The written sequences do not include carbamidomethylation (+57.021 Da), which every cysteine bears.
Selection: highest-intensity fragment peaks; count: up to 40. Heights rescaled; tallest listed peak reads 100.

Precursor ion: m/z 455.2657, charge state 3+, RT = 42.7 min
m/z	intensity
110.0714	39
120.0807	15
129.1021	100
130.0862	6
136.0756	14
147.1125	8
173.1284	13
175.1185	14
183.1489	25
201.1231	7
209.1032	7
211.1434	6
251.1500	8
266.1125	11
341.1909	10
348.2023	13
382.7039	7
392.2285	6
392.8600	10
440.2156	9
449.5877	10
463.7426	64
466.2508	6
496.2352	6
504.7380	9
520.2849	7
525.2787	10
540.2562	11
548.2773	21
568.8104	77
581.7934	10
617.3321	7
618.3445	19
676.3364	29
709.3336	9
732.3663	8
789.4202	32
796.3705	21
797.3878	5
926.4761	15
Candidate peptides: {"KVPIHLQSAQSR": "99%"}
Molecular formula: C59H102N20O17; Theoretical neutral mass: 1362.7732 Da; Error: +1.5 ppm; Backbone bonds with an ion: 8 of 11; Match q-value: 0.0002; Observed mass: 1362.775 Da; Stretches of unproven order: S8-S11
Identified fragments:
- 568.8104: y10++
- 463.7426: y8++
- 110.0714: imm. H
- 789.4202: y7
- 676.3364: y6
- 548.2773: y5
- 618.3445: y11++
- 926.4761: y8
- 175.1185: y1
- 348.2023: int(PIH)
- 449.5877: p-NH3+++
- 251.1500: int(IH)
- 520.2849: y9++
- 211.1434: b2-NH3

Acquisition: Enzymatic digestion was performed using trypsin. For these measurements the instrument was Q Exactive HF and fragmentation was done by HCD.